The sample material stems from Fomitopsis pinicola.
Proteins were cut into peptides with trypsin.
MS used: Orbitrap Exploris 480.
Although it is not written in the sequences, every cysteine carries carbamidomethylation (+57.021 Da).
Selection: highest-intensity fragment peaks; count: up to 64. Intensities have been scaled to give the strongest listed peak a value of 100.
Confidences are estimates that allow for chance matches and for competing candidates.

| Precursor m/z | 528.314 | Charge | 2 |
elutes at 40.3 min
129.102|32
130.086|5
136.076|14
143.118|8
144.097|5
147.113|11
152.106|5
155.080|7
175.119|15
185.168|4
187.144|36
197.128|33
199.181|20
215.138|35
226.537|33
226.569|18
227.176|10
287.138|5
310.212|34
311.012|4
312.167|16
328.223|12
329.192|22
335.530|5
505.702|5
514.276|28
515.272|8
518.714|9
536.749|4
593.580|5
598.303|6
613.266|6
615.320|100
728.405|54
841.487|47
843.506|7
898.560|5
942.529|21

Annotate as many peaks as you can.
175.119: y1 +R; 329.192: y3 +PG; 514.276: y5 +GQ; 615.320: y6 +T; 728.405: y7 +I; 841.487: y8 +L; 942.529: y9 +T; 215.138: b2 +IT; 328.223: b3 +L; 312.167: y3-NH3; 197.128: b2-H2O; 310.212: b3-H2O; 187.144: a2; 155.080: int. PG; 199.181: int. LI-CO; 227.176: int. LI

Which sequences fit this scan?
1. ITLITGQPGR: 0.99